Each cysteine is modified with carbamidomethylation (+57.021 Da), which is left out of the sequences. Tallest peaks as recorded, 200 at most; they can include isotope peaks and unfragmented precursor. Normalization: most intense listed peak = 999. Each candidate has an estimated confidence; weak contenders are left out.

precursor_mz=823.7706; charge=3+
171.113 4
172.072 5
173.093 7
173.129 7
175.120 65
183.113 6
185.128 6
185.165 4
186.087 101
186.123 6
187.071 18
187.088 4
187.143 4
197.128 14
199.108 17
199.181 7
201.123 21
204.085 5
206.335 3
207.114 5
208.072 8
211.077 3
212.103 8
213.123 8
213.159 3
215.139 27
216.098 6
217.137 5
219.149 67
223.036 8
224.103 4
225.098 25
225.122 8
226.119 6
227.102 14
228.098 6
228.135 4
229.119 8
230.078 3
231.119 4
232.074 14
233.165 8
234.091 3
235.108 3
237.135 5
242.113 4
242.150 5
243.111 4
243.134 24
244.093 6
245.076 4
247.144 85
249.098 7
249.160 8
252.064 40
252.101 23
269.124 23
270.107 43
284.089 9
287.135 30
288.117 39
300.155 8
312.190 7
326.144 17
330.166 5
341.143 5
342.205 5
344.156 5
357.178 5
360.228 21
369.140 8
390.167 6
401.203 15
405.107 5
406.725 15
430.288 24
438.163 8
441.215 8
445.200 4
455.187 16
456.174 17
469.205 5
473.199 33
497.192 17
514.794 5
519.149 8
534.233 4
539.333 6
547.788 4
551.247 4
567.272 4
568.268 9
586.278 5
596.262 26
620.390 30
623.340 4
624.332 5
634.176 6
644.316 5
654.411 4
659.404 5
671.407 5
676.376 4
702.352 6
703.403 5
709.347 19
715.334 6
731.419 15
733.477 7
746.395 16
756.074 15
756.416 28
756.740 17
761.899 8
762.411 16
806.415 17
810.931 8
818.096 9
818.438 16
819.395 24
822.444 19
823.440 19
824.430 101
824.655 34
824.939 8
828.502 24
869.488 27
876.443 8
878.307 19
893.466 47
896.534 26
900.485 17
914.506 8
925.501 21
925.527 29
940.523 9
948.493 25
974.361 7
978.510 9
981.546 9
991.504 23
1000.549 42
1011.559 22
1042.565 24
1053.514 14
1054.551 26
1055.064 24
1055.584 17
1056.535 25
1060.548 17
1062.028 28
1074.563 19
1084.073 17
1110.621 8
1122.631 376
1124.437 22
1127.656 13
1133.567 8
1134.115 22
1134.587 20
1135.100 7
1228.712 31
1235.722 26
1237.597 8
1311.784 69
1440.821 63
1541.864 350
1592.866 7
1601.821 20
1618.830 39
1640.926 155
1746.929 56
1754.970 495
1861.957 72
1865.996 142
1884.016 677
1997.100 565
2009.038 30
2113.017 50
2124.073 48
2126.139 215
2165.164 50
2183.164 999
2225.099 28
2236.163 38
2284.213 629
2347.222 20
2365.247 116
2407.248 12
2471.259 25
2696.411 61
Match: NATGELENVTEAIVAEGLVEVRR
Posterior probability: 99%
Competing matches: n/a
Chemical formula: C104H177N31O38 | Calculated monoisotopic mass: 2468.2871 Da | Precursor error: +1.2 ppm | Explained intensity: 65% | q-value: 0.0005 | Species: Nematostella vectensis | Precursor neutral mass: 2468.290 Da | Residues whose order the peaks leave open: N1-A2, A12-I13, A15-E16, G17-E20, V21-R22
Peaks accounted for: 171.113 -> internal-VA | 173.093 -> internal-AT | 173.129 -> internal-VT-28 | 175.120 -> y1 | 183.113 -> internal-VT-18 | 185.128 -> internal-AI | 185.165 -> internal-IV-28 | 186.087 -> b2 | 187.071 -> internal-GE | 201.123 -> internal-VT | 213.159 -> internal-IV | 215.139 -> internal-EL-28 | 216.098 -> internal-EN-28 | 225.122 -> internal-EL-18 | 229.119 -> internal-VE | 243.134 -> internal-EL | 244.093 -> internal-EN | 269.124 -> b3-18 | 270.107 -> b3-17 | 287.135 -> b3 | 288.117 -> internal-TGE | 300.155 -> internal-GEL | 326.144 -> b4-18 | 330.166 -> internal-VTE | 342.205 -> internal-LVE | 344.156 -> b4 | 357.178 -> internal-LEN | 401.203 -> internal-TGEL | 430.288 -> y3 | 445.200 -> a5 | 455.187 -> b5-18 | 456.174 -> b5-17 | 473.199 -> b5 | 514.794 -> y9^2 | 568.268 -> b6-18 | 586.278 -> b6 | 818.096 -> p-17^3 | 828.502 -> y7 | 940.523 -> y8-17 | 1011.559 -> y9-17 | 1110.621 -> y10-17 | 1127.656 -> y10 | 1311.784 -> y12 | 1440.821 -> y13 | 1541.864 -> y14 | 1640.926 -> y15 | 1754.970 -> y16 | 1865.996 -> y17-18 | 1884.016 -> y17 | 1997.100 -> y18 | 2126.139 -> y19 | 2165.164 -> y20-18 | 2183.164 -> y20 | 2284.213 -> y21

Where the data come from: Sample: Nematostella vectensis. Digested with trypsin. MS instrument: Q Exactive. Fragments with a clear isotope pattern were recalculated as singly charged ions.